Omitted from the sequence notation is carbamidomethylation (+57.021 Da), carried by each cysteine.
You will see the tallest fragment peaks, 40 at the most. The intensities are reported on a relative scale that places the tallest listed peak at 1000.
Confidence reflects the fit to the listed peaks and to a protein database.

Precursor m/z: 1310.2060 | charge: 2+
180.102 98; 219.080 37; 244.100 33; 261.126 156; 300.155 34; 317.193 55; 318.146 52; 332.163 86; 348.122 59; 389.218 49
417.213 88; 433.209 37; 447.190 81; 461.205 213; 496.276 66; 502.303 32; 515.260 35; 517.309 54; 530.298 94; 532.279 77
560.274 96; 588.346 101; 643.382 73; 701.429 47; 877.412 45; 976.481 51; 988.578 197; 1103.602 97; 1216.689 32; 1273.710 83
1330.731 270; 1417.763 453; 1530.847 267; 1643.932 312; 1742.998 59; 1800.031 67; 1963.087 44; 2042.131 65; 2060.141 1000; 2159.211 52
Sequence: LM[Oxidation]AEVPYGVLLSGGLDSSLIASIAAR (0.99)
Precursor mass error: -0.6 ppm
Explained intensity: 95%
Bond coverage: 19 of 25
From protein: Asparagine synthetase [glutamine-hydrolyzing] 1 (ASN1, P49089)
Protein positions: 224-249
Stretches of unproven order: L1-M2, S17-L19, S22-I23, A24-R26
Fragment ions:
180.102 98 <n/a>; 219.080 37 <internal M[Oxidation]A>; 244.100 33 <n/a>; 261.126 156 <b2>; 300.155 34 <internal AEV>; 317.193 55 <y3>; 318.146 52 <internal PYG>; 332.163 86 <b3>; 348.122 59 <internal M[Oxidation]AE>; 389.218 49 <n/a>
417.213 88 <internal VPYG>; 433.209 37 <a4>; 447.190 81 <internal M[Oxidation]AEV>; 461.205 213 <b4>; 496.276 66 <b5-CH4SO>; 502.303 32 <n/a>; 515.260 35 <n/a>; 517.309 54 <y5>; 530.298 94 <internal PYGVL>; 532.279 77 <a5>
560.274 96 <b5>; 588.346 101 <y6>; 643.382 73 <internal PYGVLL>; 701.429 47 <y7>; 877.412 45 <b8>; 976.481 51 <b9>; 988.578 197 <y10>; 1103.602 97 <y11>; 1216.689 32 <y12>; 1273.710 83 <y13>
1330.731 270 <y14>; 1417.763 453 <y15>; 1530.847 267 <y16>; 1643.932 312 <y17>; 1742.998 59 <y18>; 1800.031 67 <y19>; 1963.087 44 <y20>; 2042.131 65 <y21-H2O>; 2060.141 1000 <y21>; 2159.211 52 <y22>

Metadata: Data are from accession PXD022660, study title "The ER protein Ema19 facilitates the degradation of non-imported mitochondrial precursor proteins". Organisms in this study: Chlamydomonas reinhardtii and Saccharomyces cerevisiae. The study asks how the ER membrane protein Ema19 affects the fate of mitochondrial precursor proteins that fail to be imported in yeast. Sample conditions: material: cell lysate; medium: full medium with 2% glucose; extract: GFP-Trap co-immunoprecipitation, on-bead tryptic digest. Protein cleavage by trypsin. Tandem mass spectra were obtained on Q Exactive HF. Processing: isotope clusters collapsed and converted to charge 1; other peaks left as measured.